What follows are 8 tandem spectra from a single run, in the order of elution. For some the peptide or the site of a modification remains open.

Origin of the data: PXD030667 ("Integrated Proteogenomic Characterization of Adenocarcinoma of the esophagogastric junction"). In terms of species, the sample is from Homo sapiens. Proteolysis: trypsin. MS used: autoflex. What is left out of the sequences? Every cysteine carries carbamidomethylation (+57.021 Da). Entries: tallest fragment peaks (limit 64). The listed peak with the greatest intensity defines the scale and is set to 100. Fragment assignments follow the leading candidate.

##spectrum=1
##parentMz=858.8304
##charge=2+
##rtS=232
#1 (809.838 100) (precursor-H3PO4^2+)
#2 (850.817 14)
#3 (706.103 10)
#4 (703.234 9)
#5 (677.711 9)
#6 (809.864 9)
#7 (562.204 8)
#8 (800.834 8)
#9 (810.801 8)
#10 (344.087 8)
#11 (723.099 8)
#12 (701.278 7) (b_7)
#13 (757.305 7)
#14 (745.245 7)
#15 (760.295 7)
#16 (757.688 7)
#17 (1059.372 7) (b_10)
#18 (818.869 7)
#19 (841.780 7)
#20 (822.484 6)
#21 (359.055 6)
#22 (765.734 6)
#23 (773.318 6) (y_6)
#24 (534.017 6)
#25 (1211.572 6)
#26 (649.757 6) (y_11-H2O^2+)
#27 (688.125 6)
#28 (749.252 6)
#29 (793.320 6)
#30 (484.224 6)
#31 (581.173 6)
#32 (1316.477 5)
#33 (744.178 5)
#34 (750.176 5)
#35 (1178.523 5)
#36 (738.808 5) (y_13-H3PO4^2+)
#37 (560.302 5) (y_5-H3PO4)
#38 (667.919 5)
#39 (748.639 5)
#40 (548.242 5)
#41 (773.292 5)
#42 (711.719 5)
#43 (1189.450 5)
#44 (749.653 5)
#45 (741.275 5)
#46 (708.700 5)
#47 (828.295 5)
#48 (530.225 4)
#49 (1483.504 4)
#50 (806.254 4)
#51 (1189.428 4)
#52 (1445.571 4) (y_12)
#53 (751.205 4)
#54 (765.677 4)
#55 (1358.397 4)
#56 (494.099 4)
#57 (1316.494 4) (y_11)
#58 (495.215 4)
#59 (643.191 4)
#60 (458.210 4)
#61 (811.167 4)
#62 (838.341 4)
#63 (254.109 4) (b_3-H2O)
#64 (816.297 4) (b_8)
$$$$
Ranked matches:
* AAEEQGDDQDSEKS(+79.97)K | possible
* AAEEQGDDQDS(+79.97)EKSK | possible

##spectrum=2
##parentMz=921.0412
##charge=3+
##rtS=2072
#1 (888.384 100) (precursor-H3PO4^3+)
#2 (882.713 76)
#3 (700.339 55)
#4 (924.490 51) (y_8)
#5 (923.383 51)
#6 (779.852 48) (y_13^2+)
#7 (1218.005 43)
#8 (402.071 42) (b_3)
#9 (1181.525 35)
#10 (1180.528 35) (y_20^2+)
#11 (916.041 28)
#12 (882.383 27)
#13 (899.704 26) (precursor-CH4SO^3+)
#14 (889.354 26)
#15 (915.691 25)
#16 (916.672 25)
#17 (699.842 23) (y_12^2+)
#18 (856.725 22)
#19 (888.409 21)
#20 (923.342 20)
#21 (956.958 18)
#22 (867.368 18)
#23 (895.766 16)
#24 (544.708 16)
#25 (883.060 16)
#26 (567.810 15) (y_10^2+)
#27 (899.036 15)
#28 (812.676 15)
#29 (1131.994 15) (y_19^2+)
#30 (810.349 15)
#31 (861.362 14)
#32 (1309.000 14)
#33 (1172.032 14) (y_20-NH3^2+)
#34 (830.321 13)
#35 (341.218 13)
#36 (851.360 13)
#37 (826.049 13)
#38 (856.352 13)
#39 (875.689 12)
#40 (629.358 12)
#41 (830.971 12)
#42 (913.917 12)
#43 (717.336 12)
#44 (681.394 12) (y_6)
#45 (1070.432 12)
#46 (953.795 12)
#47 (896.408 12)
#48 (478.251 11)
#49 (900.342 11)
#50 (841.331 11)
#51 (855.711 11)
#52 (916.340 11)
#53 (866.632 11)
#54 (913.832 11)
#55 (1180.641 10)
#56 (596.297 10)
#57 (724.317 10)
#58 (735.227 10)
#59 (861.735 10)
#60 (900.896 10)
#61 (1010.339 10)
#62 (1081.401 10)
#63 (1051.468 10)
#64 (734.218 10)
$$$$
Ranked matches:
* M(+15.99)SS(+79.97)PPSS(+79.97)PQKCPS(+79.97)PINEHNGLIK | unlikely
* M(+15.99)S(+79.97)SPPSS(+79.97)PQKCPS(+79.97)PINEHNGLIK | unlikely
* M(+15.99)SS(+79.97)PPS(+79.97)SPQKCPS(+79.97)PINEHNGLIK | unlikely

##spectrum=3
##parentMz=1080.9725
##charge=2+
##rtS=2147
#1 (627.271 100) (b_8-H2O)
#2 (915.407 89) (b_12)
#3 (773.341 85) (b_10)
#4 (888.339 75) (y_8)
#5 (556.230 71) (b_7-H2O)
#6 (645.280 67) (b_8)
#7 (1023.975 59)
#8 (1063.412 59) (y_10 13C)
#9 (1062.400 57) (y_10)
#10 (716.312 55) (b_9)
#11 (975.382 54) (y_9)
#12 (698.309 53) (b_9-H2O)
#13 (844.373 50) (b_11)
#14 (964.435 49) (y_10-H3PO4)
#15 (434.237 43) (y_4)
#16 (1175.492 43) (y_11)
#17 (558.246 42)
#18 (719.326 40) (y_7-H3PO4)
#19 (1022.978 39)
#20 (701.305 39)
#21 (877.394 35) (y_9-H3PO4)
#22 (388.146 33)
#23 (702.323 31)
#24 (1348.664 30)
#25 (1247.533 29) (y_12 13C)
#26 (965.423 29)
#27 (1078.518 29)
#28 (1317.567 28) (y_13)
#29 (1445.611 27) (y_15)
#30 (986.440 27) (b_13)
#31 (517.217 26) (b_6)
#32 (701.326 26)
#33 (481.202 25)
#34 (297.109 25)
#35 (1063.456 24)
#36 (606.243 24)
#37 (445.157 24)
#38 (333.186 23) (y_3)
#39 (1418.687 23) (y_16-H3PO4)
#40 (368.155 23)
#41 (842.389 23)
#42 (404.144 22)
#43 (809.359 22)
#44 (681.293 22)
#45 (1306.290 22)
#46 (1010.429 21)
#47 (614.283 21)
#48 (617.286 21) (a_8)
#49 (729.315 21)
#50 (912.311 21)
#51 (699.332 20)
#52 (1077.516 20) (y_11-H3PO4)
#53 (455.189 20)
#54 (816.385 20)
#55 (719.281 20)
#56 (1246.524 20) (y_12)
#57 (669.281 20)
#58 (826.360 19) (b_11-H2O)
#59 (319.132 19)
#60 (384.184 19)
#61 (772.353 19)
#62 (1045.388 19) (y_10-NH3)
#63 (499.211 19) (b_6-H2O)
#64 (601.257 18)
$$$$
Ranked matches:
* SGLGDSGAAGAAALSSASS(+79.97)ETGTR | likely
* SGLGDSGAAGAAALSSAS(+79.97)SETGTR | unlikely
* SGLGDSGAAGAAALSSASSET(+79.97)GTR | unlikely

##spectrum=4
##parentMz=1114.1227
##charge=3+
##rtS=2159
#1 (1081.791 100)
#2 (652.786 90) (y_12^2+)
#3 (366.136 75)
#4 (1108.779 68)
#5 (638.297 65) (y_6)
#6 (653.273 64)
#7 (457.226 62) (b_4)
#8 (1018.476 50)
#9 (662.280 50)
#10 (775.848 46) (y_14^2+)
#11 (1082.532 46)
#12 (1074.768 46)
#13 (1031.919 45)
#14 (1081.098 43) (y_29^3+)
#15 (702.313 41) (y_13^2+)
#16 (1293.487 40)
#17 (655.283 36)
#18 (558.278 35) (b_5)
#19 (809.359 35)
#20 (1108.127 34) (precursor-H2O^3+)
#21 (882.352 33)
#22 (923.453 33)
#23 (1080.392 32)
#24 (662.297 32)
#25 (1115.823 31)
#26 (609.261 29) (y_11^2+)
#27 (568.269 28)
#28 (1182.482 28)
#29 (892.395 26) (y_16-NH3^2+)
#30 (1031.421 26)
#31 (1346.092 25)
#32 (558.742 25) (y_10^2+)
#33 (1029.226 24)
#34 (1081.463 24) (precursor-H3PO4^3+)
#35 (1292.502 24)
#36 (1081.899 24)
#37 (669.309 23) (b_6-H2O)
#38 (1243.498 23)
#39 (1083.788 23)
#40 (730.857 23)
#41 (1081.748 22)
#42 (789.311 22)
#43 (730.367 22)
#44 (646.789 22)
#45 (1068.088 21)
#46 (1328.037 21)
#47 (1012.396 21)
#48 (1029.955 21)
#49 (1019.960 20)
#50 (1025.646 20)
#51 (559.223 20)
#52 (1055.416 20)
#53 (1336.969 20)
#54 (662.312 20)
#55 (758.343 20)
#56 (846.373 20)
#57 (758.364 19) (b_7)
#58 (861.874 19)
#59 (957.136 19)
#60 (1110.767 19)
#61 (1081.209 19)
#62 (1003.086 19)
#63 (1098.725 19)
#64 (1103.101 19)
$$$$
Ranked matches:
* VEEVTEAGDS(+79.97)EGEQSYFVSTPDEHPGGHDR | possible
* VEEVTEAGDSEGEQS(+79.97)YFVSTPDEHPGGHDR | unlikely

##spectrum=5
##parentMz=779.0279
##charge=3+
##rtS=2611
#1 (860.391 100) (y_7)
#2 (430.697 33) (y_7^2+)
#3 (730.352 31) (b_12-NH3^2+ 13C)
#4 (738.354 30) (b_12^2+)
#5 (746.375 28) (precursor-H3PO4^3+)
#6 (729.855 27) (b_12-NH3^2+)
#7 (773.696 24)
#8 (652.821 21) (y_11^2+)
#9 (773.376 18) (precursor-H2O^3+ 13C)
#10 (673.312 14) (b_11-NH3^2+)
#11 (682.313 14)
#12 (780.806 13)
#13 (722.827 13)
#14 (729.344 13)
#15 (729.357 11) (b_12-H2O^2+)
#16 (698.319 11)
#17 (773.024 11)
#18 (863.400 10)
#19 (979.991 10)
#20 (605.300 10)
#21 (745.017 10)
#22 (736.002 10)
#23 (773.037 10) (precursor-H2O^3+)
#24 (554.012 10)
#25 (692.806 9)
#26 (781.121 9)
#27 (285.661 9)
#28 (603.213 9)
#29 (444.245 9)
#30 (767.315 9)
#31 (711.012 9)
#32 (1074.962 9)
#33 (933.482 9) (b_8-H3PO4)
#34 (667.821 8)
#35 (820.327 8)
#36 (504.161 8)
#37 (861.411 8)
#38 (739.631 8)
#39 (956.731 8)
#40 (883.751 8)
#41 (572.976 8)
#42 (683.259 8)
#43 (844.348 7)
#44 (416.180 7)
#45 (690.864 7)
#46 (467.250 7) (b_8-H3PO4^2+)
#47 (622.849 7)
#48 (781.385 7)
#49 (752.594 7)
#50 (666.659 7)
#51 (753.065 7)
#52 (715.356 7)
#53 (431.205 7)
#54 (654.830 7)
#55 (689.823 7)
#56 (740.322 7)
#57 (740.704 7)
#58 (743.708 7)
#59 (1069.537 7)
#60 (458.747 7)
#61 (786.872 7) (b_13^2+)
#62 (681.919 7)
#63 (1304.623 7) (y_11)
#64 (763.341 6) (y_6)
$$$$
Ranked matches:
* ELTNRHS(+79.97)LPFSLPSQM(+15.99)EPR | unlikely
* ELT(+79.97)NRHSLPFSLPSQM(+15.99)EPR | unlikely

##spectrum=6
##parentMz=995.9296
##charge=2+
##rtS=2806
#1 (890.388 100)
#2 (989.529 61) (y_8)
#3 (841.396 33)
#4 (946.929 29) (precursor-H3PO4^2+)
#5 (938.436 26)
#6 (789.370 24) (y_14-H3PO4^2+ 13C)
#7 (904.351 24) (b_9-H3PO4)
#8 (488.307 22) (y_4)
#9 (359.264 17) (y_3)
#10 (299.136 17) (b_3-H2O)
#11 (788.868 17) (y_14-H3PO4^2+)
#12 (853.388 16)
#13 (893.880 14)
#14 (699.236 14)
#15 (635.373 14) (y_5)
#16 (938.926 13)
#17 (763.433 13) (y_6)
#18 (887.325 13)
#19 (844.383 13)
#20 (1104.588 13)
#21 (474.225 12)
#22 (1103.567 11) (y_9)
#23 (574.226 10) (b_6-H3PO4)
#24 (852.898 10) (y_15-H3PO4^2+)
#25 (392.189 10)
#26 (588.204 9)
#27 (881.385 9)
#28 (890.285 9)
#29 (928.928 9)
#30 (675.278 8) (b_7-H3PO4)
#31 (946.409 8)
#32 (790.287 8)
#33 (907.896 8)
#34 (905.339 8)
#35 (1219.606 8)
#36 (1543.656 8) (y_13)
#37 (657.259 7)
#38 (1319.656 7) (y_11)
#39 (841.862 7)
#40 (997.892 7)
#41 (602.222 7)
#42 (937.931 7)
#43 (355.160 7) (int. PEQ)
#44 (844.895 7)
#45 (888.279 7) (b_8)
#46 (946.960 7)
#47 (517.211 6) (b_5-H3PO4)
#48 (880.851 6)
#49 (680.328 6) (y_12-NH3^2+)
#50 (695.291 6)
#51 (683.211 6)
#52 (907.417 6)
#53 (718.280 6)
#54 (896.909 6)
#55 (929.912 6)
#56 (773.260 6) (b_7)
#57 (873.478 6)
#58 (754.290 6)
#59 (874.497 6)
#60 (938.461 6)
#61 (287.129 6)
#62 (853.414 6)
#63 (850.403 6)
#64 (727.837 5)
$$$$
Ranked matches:
* STQMS(+79.97)GTDNPEQFEVLK | probable

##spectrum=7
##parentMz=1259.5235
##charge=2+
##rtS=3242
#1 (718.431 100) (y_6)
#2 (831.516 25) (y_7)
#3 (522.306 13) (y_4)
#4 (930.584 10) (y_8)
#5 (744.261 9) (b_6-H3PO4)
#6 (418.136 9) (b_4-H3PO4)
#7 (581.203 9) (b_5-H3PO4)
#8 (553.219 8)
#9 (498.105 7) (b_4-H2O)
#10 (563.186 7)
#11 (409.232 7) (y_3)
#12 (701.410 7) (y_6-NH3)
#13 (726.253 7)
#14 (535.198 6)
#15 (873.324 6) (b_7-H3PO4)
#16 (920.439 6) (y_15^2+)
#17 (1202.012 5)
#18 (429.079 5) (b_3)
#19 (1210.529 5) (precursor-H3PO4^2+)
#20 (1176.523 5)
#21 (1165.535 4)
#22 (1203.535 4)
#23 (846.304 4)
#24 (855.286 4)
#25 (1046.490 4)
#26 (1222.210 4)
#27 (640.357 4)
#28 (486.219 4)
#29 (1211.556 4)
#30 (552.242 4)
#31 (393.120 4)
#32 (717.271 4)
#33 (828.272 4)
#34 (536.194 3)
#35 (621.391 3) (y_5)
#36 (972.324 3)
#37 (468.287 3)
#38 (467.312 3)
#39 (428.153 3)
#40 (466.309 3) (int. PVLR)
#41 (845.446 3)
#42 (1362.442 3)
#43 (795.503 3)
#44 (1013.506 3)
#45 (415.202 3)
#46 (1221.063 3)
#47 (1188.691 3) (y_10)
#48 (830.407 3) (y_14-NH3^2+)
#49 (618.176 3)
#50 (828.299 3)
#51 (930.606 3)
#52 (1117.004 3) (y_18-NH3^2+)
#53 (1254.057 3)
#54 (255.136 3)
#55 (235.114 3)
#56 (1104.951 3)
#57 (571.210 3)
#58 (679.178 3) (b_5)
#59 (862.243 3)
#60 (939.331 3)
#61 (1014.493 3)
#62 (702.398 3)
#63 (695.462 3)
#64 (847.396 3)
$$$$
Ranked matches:
* S(+79.97)TCSYYEDEDEEVLPVLRPH | possible
* ST(+79.97)CSYYEDEDEEVLPVLRPH | unlikely
* STCS(+79.97)YYEDEDEEVLPVLRPH | unlikely

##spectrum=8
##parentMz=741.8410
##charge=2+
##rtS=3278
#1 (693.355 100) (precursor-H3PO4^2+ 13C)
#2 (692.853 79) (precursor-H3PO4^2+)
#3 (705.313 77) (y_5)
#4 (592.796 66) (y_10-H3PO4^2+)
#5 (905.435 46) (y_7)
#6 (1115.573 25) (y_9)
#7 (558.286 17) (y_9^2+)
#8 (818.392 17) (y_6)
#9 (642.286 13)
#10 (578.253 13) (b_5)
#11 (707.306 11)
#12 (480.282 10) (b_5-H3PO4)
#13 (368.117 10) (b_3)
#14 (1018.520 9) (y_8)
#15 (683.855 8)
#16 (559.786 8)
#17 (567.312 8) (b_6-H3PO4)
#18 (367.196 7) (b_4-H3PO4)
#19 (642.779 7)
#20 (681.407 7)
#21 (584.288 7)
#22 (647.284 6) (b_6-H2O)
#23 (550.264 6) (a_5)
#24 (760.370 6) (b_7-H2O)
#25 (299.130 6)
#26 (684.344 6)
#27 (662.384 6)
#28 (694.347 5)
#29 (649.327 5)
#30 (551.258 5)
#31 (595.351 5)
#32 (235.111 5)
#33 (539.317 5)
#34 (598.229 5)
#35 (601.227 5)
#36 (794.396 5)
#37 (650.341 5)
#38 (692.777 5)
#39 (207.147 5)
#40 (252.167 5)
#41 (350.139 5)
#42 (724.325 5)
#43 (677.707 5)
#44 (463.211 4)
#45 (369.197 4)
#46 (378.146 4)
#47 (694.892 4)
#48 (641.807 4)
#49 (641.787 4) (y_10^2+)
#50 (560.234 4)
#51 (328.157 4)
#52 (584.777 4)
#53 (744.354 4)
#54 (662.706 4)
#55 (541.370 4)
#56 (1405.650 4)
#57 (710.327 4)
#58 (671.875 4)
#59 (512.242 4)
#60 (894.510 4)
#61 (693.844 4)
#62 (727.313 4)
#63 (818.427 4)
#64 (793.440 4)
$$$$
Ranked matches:
* SIS(+79.97)PISLPCCLR | probable